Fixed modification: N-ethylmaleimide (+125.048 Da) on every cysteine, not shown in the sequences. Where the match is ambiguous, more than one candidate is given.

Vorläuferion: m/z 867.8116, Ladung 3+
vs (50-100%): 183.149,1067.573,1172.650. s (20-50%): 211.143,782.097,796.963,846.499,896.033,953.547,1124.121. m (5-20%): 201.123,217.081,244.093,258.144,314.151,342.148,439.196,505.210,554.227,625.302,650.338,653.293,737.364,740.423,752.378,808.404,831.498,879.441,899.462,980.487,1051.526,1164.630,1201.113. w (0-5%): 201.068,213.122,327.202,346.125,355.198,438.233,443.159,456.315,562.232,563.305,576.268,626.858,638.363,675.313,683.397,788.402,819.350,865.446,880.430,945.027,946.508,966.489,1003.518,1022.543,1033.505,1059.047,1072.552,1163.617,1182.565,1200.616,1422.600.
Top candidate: SGLPLCDVVINLAGENILNPLRR
Confidence: fairly high, 90%
Runners-up: -
Chemical formula: C114H193N33O34S
Calculated mass: 2600.4108 Da
Precursor error: +0.8 ppm
Intensity explained: 70%
Cleavages seen: 10 of 22
Annotated peaks: {"y11 2+": 626.86, "y12 2+": 683.40, "y13 2+": 740.42, "y14 2+": 796.96, "y15 2+": 846.50, "y16 2+": 896.03, "y17 2+": 953.55, "y18 2+": 1067.57, "y19 2+": 1124.12, "y20 2+": 1172.65, "y20 3+": 782.10, "b3": 258.14, "b4": 355.20, "y17-NH3 2+": 945.03, "a4": 327.20, "int LP-CO": 183.15, "int LP": 211.14, "int EN": 244.09, "int LC-CO": 314.15, "int LC": 342.15, "int CDV": 443.16, "int PLCD": 554.23, "int PLCDV": 653.29}

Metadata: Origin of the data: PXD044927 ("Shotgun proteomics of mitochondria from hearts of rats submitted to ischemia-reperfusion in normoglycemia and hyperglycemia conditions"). Sampled organism(s): Rattus norvegicus. Digest: trypsin. Source instrument: Q Exactive HF.